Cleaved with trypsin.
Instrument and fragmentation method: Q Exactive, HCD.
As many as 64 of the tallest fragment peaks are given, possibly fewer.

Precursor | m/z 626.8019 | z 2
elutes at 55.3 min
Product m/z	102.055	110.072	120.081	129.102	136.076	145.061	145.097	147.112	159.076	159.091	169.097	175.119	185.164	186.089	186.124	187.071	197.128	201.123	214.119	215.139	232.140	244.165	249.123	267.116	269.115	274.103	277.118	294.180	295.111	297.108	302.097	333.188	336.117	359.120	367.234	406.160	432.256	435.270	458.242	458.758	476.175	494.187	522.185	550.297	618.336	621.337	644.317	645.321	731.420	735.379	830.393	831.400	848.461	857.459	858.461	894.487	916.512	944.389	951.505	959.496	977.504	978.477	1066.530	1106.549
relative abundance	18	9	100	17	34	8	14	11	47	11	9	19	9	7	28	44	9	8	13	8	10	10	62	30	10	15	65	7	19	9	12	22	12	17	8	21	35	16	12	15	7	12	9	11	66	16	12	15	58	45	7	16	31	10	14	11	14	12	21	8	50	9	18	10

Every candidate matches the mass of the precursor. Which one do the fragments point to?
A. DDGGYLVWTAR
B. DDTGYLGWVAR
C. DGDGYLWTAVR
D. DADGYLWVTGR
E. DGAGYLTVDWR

D

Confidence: secure, 99%
Fragment annotation:
136.076	imm(Y)
159.076	a2
159.091	imm(W)
175.119	y1
187.071	b2
232.140	y2
274.103	a3
302.097	b3
333.188	y3
336.117	int(DGY)
359.120	b4
432.256	y4
494.187	a5
522.185	b5
618.336	y5
731.420	y6
894.487	y7
951.505	y8
1066.530	y9
Apparently also in the isolation window: FEELNADLFR, charge 2, m/z 627.31; its peaks: b2 277.118, b3 406.160, y3 435.270, y4 550.297, y5 621.337, y6 735.379, y7 848.461, y8 977.504, y9 1106.549